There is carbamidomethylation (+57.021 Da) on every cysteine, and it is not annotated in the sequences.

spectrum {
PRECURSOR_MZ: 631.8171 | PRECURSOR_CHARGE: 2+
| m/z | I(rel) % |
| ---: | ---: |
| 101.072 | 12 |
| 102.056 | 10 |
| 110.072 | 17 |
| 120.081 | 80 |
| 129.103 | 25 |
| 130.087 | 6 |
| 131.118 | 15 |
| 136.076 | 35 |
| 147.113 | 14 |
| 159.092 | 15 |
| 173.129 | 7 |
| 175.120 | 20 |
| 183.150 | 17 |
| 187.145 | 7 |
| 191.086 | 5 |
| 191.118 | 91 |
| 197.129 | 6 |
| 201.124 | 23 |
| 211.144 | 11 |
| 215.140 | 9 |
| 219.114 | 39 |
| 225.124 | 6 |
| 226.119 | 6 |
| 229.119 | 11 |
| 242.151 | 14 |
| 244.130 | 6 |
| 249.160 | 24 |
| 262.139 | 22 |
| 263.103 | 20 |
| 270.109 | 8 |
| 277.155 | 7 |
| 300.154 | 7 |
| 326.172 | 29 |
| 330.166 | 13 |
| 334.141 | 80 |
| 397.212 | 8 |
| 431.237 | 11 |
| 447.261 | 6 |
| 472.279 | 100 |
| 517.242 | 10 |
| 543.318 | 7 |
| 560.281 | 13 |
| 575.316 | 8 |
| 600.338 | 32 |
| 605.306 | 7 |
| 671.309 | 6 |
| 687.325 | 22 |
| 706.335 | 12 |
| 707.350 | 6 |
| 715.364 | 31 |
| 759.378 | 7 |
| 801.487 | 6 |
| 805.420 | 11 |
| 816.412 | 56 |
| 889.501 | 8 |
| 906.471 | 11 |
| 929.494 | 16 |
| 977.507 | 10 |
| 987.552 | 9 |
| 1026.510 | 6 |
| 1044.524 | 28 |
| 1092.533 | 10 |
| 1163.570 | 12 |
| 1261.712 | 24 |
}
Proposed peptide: AFDLTDGAPLDK
How sure: 99%
Modified residues: none
Calculated mass: 1261.6190 Da
Error: +0.5 ppm
Intensity explained: 66%
Backbone bonds with an ion: 9 of 11
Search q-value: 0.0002
Source protein: DSBA-like thioredoxin domain protein (SRIMR7_29765, A0ABY3Z9Y3)
Order not shown by the fragments: A1-F2, P9-L10
Fragment matches: 147.11 y1 | 262.14 y2 | 472.28 y4 | 543.32 y5 | 600.34 y6 | 715.36 y7 | 816.41 y8 | 929.49 y9 | 1044.52 y10 | 219.11 b2 | 334.14 b3 | 129.10 y1-H2O | 130.09 y1-NH3 | 244.13 y2-H2O | 1026.51 y10-H2O | 191.12 a2 | 183.15 internal PL-CO | 187.15 internal LT-CO | 197.13 internal LT-H2O | 201.12 internal DL-CO | 211.14 internal PL | 215.14 internal LT | 226.12 internal GAP | 229.12 internal DL | 263.10 internal FD | 326.17 internal PLD | 330.17 internal DLT | 397.21 internal APLD | 120.08 Imm-F

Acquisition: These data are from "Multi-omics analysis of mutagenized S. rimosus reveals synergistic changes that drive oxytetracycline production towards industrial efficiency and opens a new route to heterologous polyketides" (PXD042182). The sample originates from Streptomyces rimosus subsp. rimosus. Conditions of this sample: material: cells. Digest: trypsin. The spectra were recorded on Q Exactive HF. Charge deconvolution was applied to those fragments whose charge was readable.